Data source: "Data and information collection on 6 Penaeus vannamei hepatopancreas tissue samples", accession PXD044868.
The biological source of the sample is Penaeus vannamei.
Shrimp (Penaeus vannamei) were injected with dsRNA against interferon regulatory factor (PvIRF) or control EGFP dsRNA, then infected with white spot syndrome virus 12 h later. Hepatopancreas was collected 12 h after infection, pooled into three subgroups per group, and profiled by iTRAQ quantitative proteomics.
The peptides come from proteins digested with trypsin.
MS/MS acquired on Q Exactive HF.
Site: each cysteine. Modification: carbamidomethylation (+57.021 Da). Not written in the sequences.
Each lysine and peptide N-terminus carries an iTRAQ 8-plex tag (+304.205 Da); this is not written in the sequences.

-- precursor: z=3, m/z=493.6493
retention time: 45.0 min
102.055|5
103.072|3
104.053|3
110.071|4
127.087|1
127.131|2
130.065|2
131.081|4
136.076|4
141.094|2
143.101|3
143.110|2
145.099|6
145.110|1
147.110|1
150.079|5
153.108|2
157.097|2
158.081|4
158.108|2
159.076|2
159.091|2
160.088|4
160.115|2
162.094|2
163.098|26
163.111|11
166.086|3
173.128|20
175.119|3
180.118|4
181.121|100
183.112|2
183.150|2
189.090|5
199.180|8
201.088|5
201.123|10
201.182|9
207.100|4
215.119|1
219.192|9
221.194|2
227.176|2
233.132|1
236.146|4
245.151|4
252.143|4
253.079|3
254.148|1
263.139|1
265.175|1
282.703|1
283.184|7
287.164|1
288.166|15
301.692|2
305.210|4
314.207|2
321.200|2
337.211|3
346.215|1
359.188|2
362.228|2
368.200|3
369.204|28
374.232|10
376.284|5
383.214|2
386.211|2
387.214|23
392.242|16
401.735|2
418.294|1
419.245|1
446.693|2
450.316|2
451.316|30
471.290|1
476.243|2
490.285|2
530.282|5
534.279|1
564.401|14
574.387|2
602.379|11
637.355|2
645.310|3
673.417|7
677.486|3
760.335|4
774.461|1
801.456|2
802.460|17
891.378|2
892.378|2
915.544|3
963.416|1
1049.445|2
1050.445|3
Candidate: SPIAELIK
Estimated probability: 99%
Not ruled out: n/a
Modified residues: only the fixed ones | Molecular formula: C54[13C]14H119N15[15N]2O18 | Calculated monoisotopic mass: 1477.9329 Da | Precursor mass error: -4.6 ppm | Matched intensity: 20% | Bonds covered: 6 of 7 | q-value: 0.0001 | Specificity: one end was not made by the enzyme
Ions assigned: 451.32 -> y1 +K, 564.40 -> y2 +I, 282.70 -> y2++, 677.49 -> y3 +L, 392.24 -> b1 +S, 602.38 -> b3 +PI, 673.42 -> b4 +A, 802.46 -> b5 +E, 915.54 -> b6 +L, 471.29 -> b2-H2O, 574.39 -> a3, 774.46 -> a5, 102.06 -> immonium E, 305.21 -> whole tag